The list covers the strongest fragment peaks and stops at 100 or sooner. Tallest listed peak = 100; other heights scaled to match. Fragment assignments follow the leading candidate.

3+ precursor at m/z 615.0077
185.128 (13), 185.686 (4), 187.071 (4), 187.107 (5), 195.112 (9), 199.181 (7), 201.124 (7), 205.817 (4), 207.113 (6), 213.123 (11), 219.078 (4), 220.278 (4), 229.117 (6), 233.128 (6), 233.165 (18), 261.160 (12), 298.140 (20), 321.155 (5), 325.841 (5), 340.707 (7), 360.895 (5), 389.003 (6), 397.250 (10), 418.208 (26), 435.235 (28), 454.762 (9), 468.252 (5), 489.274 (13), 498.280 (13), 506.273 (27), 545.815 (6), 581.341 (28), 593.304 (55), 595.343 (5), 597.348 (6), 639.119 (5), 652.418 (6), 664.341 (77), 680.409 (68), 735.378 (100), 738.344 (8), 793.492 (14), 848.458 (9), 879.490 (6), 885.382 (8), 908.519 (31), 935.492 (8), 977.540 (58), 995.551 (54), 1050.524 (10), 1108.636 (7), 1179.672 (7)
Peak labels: y3 +PYR (435.235), y4 +A (506.273), y5 +S (593.304), y6 +A (664.341), y7 +A (735.378), y8 +L (848.458), y9 +S (935.492), y10 +D (1050.524), b4 (468.252), b5 +L (581.341), b6 +V (680.409), b6²⁺ (340.707), b7 +L (793.492), b7²⁺ (397.250), b8 +D (908.519), b8²⁺ (454.762), b9 +S (995.551), b9²⁺ (498.280), b10 +L (1108.636), b11 +A (1179.672), y2-NH3 (321.155), y3-NH3 (418.208), b9-H2O (977.540), b9-H2O²⁺ (489.274), b10-H2O²⁺ (545.815), a6 (652.418), LA internal (185.128), SL internal (201.124), DL internal (229.117)
Candidate sequences:
  RPVDLVLDSLAASAPYR [confident, 99%]
Chemical formula: C82H135N23O25
Monoisotopic mass: 1841.9999 Da
Share of listed intensity explained: 81%
Backbone bonds with an ion: 11 of 16
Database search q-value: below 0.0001
Organism: Chlorobaculum tepidum
Order not fixed by the main ion series: R1-D4, P15-R17

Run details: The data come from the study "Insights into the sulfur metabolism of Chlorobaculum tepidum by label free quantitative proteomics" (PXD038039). Species sampled: Chlorobaculum tepidum TLS. Experimental condition: material: whole cell lysate; time: 40 hours post incubation. Proteins were digested with trypsin. Peptides were fragmented with HCD.